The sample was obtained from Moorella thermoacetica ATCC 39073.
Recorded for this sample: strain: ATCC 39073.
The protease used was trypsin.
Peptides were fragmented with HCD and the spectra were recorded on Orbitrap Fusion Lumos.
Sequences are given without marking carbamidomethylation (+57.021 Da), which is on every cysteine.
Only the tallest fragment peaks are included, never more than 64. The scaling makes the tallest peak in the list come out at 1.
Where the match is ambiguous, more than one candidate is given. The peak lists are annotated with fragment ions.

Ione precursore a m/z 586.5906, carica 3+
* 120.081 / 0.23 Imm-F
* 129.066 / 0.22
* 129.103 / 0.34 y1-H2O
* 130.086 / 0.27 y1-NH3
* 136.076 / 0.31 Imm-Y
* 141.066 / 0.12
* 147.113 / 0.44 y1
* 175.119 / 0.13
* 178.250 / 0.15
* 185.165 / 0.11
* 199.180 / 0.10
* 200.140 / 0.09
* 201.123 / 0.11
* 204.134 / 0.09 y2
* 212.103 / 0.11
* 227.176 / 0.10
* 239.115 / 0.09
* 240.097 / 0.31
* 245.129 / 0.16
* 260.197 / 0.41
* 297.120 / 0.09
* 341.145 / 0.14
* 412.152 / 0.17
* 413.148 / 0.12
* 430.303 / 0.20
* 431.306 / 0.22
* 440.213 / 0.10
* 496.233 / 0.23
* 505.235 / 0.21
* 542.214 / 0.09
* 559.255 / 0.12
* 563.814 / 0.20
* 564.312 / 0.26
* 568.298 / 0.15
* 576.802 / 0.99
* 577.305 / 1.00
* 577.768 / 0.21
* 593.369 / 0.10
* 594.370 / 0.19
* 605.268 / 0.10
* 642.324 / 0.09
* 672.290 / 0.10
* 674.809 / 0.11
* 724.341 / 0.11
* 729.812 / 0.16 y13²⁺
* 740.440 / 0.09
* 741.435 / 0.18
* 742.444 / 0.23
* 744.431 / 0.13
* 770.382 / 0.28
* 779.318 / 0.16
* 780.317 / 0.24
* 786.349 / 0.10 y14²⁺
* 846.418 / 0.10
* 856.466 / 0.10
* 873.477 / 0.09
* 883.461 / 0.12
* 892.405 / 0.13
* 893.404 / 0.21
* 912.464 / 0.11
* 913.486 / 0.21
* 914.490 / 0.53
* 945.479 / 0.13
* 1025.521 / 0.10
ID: ADIDYGFAEANTTYGK + a sodium ion in place of a proton (+21.982 Da) (site open)
Chance of being right: 0.40
Precursor neutral mass: 1756.750 Da